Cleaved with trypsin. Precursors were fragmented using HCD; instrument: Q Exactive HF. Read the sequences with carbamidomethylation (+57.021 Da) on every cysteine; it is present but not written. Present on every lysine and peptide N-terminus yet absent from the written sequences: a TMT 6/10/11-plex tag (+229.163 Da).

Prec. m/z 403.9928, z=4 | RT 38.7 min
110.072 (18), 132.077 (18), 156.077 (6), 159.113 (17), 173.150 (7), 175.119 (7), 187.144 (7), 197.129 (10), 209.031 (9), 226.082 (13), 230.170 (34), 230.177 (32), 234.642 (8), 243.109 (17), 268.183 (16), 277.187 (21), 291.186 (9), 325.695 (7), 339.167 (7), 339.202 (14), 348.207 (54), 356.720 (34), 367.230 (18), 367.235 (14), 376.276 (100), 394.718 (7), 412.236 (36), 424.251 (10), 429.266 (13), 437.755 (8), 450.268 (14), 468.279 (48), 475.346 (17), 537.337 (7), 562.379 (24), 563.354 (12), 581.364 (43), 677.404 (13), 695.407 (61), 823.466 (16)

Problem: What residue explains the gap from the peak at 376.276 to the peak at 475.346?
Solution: The residue matching the gap of 99.070 is valine (V), residue mass 99.068.

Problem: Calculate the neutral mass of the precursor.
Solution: It comes to 1611.942 Da, via (m/z − 1.00728) × 4.

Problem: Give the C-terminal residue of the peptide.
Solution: K, that is, lysine.

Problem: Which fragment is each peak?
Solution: 376.276 = y1 +K | 475.346 = y2 +V | 562.379 = y3 +S | 677.404 = y4 +D | 367.230 = b1 +H | 468.279 = b2 +T | 234.642 = b2++ | 581.364 = b3 +L | 291.186 = b3++ | 695.407 = b4 +N | 348.207 = b4++ | 823.466 = b5 +Q | 412.236 = b5++ | 450.268 = b2-H2O | 563.354 = b3-H2O | 243.109 = NQ internal | 110.072 = immonium H | 230.170 = tag ion

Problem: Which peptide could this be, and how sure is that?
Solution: HTLNQIDSVK, probability 99%

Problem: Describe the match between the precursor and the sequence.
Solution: Error +4.4 ppm vs. calculated m/z 403.9910.

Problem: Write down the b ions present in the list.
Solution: b1, b2, b3, b4 and b5.

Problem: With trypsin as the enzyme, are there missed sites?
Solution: None.

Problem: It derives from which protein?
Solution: Alpha-2-HS-glycoprotein (AHSG, P12763, Bos taurus), residues 58 to 67.